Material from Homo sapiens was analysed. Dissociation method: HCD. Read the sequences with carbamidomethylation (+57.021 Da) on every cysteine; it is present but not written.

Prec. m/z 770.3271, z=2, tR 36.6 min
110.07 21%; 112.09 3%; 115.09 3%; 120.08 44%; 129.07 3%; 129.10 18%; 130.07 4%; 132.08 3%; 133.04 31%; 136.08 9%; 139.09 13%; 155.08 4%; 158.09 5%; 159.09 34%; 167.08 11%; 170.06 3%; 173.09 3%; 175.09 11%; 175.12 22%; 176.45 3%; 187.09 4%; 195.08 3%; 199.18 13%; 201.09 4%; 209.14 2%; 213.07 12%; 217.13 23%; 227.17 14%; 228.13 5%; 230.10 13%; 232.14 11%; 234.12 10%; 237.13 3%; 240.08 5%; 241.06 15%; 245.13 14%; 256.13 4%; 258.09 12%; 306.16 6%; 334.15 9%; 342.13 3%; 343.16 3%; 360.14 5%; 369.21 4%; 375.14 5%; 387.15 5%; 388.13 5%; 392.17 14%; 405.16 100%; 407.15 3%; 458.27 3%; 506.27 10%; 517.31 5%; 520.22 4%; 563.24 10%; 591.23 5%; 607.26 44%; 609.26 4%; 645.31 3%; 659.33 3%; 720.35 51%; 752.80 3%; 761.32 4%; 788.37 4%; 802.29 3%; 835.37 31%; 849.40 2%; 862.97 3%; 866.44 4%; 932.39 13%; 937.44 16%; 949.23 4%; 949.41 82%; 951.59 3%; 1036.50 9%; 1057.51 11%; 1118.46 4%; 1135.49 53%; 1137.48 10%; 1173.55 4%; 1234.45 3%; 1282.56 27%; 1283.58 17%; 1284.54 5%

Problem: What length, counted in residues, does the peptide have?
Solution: Number of residues: 12.

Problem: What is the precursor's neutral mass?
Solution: 1538.640 Da. Working: subtract the proton mass 1.00728 from the m/z, then multiply by 2.

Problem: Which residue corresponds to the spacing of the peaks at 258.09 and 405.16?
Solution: gap=147.07; residue=phenylalanine (F); residue mass=147.07

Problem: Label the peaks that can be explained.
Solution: 175.12 [y1 +R]; 232.14 [y2 +G]; 392.17 [y3 +C]; 520.22 [y4 +Q]; 607.26 [y5 +S]; 720.35 [y6 +I]; 835.37 [y7 +D]; 949.41 [y8 +N]; 1135.49 [y9 +W]; 1282.56 [y10 +F]; 258.09 [b2 +CP]; 405.16 [b3 +F]; 591.23 [b4 +W]; 158.09 [y1-NH3]; 375.14 [y3-NH3]; 932.39 [y8-NH3]; 1118.46 [y9-NH3]; 240.08 [b2-H2O]; 387.15 [b3-H2O]; 802.29 [b6-H2O]; 133.04 [a1]; 230.10 [a2]; 761.32 [precursor-H2O++]; 217.13 [internal-PF-CO]; 245.13 [internal-PF]; 306.16 [internal-FW-CO]; 334.15 [internal-FW]; 343.16 [internal-NDI]; 112.09 [imm(R-NH3)]; 120.08 [imm(F)]; 159.09 [imm(W)]

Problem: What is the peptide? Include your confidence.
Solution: CPFWNDISQCGR (very high)

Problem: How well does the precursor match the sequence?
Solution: The computed m/z is 770.3270; the error is therefore +0.1 ppm.

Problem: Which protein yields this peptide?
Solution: ERO1-like protein alpha (ERO1A, Q96HE7), residues 85 to 96.

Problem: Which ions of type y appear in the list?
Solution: y1, y2, y3, y4, y5, y6, y7, y8, y9 and y10.

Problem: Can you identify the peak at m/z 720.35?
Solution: It is y6 at m/z 720.35: the last 6 residues (ISQCGR), charge 1+.